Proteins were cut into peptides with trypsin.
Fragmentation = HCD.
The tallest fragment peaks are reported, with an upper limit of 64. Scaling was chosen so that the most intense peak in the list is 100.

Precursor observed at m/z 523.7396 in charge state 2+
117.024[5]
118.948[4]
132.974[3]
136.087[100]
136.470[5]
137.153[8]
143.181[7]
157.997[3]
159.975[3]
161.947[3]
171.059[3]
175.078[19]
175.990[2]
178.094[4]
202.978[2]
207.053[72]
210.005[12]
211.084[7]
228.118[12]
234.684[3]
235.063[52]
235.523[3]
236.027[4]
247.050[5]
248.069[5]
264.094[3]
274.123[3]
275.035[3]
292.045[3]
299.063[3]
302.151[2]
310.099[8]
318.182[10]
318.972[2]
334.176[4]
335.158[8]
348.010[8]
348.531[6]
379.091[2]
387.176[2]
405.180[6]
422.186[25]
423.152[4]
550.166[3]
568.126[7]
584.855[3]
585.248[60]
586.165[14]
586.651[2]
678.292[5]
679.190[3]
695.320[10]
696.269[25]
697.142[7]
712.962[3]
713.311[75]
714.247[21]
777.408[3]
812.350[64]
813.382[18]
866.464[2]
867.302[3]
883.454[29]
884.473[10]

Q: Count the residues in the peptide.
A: Residues: 8.

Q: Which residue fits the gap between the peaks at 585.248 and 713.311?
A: The peaks are 128.063 apart, matching glutamine (Q) with residue mass 128.059.

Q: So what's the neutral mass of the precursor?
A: 1045.465 Da, where the mass equals 2 times (m/z − 1.00728).

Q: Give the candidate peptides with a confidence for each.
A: YAVQYSC(+57.02)R (0.99)

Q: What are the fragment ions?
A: b3 334.176 | y2 335.158 | y3 422.186 | y4 585.248 | b6-NH3 695.320 | y5-NH3 696.269 | y5 713.311

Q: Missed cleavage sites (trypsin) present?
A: Zero.

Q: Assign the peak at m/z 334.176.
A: You are looking at b3 at m/z 334.176, which corresponds to the first 3 residues (YAV), charge 1+.

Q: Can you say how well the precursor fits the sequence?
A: m/z (calc) = 523.7398; error = -0.4 ppm.

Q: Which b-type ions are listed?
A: b3.